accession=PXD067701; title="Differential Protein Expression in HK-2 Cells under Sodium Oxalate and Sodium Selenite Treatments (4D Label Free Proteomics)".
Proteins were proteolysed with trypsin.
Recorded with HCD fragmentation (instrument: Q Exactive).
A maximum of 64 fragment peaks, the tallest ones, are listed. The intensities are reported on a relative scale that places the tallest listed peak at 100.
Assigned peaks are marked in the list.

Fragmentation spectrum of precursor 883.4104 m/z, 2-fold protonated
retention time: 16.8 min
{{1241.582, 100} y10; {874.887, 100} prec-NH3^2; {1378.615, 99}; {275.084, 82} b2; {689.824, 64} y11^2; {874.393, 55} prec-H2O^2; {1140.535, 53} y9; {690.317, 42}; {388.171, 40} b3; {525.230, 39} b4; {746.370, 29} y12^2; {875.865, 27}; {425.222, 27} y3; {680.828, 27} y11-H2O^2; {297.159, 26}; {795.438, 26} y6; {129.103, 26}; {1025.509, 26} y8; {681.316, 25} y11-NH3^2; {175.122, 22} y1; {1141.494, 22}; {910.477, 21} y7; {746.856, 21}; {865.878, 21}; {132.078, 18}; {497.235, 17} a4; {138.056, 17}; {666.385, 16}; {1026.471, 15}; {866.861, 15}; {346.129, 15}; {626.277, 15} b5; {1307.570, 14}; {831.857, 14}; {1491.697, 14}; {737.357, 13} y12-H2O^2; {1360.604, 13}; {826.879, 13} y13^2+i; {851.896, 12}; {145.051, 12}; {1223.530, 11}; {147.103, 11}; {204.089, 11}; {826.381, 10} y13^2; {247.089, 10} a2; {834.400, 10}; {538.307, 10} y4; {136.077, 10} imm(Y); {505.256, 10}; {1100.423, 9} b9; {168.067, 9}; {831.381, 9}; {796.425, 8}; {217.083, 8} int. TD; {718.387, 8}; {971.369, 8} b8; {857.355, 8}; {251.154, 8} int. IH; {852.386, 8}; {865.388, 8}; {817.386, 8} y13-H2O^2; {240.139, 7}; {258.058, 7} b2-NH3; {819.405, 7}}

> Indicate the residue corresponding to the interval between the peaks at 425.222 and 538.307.
Observed 113.085, residue mass 113.084, matched to leucine or isoleucine (L/I).

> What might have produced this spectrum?
- NC(cam)IHTDDDEKISYR (very strong)

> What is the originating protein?
Sulfide:quinone oxidoreductase, mitochondrial (SQOR, Q9Y6N5), residues 126 to 139.

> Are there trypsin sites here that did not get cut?
1 found, after K10.

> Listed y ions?
y1, y3, y4, y6, y7, y8, y9, y10, y11, y12 and y13.

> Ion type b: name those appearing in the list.
b2, b3, b4, b5, b8 and b9.